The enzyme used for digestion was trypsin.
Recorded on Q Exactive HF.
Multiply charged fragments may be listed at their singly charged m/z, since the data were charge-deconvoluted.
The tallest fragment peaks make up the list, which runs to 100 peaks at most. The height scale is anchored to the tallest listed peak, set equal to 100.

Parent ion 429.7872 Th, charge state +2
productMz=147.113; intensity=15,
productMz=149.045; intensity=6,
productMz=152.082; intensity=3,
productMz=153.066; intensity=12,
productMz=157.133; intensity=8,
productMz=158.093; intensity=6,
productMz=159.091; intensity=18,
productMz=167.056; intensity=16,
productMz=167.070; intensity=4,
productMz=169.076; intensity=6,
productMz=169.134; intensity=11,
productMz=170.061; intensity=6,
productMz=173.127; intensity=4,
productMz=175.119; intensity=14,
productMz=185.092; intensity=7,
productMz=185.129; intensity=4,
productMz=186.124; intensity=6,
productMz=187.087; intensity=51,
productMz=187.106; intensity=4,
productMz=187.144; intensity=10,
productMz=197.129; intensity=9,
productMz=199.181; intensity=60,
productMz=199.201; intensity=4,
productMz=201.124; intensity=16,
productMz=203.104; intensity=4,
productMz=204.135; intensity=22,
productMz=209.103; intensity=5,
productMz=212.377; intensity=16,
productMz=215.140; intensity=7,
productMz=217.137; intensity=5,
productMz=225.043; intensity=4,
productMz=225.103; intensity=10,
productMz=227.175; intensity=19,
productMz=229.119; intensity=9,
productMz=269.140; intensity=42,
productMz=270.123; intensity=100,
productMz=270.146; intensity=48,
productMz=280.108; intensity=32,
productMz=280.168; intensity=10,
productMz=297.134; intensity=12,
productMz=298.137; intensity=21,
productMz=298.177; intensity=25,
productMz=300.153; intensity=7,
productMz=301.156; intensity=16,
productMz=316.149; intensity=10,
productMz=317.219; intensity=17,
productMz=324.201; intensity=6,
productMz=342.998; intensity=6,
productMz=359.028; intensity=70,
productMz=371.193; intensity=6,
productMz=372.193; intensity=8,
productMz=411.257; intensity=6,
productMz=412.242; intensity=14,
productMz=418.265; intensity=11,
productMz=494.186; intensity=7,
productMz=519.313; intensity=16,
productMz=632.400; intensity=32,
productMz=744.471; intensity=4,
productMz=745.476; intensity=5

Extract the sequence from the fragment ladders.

Precursor (2+) at m/z 429.7872: neutral mass 857.560 Da.

y ions in order from the C-terminus, measured from water plus a proton (19.018):
y1 147.113: +128.095 = K
y2 204.135: +57.022 = G
y3 317.219: +113.084 = L/I
y4 418.265: +101.046 = T
y5 519.313: +101.048 = T
y6 632.400: +113.087 = L/I
y7 745.476: +113.076 = L/I
Mass difference, last y ion to MH+: 113.09 = L/I

So the match is LILTTLGK, and its mass works out to 857.559 Da. The mass differences alone cannot distinguish L from I.

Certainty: confident
Ions assigned:
ion	m/z
y1	147.113
y2	204.135
y3	317.219
y4	418.265
y5	519.313
y6	632.400
y7	745.476
b2	227.175
y2-H2O	186.124
y2-NH3	187.106
y4-NH3++	201.124
a2	199.181